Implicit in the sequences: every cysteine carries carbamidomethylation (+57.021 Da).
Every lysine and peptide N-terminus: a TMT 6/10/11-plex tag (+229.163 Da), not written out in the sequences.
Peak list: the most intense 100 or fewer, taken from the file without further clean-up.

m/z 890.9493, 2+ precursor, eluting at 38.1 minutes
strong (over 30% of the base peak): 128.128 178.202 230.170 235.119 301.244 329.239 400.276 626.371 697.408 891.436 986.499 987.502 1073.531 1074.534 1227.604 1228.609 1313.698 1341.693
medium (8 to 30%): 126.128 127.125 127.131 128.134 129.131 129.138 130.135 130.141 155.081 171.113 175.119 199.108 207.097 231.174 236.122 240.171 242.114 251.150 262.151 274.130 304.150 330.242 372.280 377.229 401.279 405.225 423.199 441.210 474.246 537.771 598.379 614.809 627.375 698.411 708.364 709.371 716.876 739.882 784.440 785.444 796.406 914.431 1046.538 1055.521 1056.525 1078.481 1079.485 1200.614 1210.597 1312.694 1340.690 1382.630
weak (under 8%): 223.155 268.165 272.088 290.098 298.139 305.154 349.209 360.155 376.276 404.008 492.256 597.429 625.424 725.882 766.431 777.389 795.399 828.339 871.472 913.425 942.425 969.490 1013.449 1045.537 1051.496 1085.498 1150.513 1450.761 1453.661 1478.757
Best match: VAPEASSDSPGLHPTS
Probability correct: 0.99
PTMs: only the fixed ones
Molecular formula: C73[13C]4H122N19[15N]O28
Calculated mass: 1779.8842 Da
Bonds covered: 12 of 15
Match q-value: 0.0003
Protein match: Mitochondrial tRNA-specific 2-thiouridylase 1 (Trmu, Q9DAT5)
Residues the ladder does not order: P3-E4, P10-G11, T15-S16
Assigned peaks: 126.128 -> reporter ion, 127.125 -> reporter ion, 127.131 -> reporter ion, 128.128 -> reporter ion, 128.134 -> reporter ion, 129.131 -> reporter ion, 129.138 -> reporter ion, 130.135 -> reporter ion, 130.141 -> reporter ion, 207.097 -> y2, 230.170 -> tag ion, 231.174 -> tag ion isotope, 242.114 -> internal SPG, 268.165 -> internal PGL, 272.088 -> internal SSD-H2O, 290.098 -> internal SSD, 298.139 -> internal APE, 301.244 -> a1, 304.150 -> y3, 305.154 -> y3 isotope, 329.239 -> b1, 330.242 -> b1 isotope, 372.280 -> a2, 400.276 -> b2, 401.279 -> b2 isotope, 405.225 -> internal PGLH, 423.199 -> y4-H2O, 441.210 -> y4, 598.379 -> a4, 626.371 -> b4, 627.375 -> b4 isotope, 697.408 -> b5, 698.411 -> b5 isotope, 708.364 -> y7, 766.431 -> b6-H2O, 777.389 -> y8-H2O, 784.440 -> b6, 785.444 -> b6 isotope, 795.399 -> y8, 871.472 -> b7, 986.499 -> b8, 987.502 -> b8 isotope, 1045.537 -> a9, 1046.538 -> a9 isotope, 1055.521 -> b9-H2O, 1073.531 -> b9, 1227.604 -> b11, 1312.694 -> a12, 1340.690 -> b12

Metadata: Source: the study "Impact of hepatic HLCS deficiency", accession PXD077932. The specimen is from Mus musculus. Recorded for this sample: run type: fraction series; material: liver; genotype: Hlcs floxed; time: 24 h fasted; tmt mix: eGFP-injected control and iCre-injected Hlcs liver knockout; fraction: 10. Digestion of the proteins employed trypsin. Precursors were fragmented using HCD; instrument: Orbitrap Fusion Lumos.